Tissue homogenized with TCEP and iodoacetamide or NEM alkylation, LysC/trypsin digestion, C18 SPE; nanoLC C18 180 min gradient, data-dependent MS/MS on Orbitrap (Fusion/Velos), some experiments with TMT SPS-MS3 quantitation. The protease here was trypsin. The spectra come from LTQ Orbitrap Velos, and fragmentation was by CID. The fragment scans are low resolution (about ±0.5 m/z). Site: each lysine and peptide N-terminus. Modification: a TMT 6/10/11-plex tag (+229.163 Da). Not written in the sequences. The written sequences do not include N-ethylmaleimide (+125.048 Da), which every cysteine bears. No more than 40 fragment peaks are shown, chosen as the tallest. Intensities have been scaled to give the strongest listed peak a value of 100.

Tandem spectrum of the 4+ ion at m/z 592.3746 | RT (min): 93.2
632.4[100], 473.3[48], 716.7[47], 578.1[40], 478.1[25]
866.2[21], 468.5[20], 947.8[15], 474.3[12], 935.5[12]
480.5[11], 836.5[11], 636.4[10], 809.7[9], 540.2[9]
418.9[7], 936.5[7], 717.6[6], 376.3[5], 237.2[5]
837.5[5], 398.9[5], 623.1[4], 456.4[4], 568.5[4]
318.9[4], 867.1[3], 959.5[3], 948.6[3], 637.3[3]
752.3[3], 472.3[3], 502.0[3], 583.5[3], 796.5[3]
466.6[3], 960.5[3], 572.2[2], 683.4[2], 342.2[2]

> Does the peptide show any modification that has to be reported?
Nope.

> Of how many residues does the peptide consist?
Its length is 15 residues.

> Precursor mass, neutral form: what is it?
In daltons, 2365.469, from (m/z − 1.00728) × 4.

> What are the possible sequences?
ILPPGEVPLKDLYPK
Probability: 0.99

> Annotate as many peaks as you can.
  632.4 b4-H2O
  473.3 y2
  716.7 y8^2
  478.1 y8^3
  866.2 b12^2
  468.5 b7^2
  947.8 b13^2
  474.3 y2 isotope
  935.5 b7
  836.5 b6
  636.4 y3
  809.7 b11^2
  936.5 b7 isotope
  376.3 y1
  237.2 y2^2
  837.5 b6 isotope
  456.4 b2
  318.9 y3^2
  637.3 y3 isotope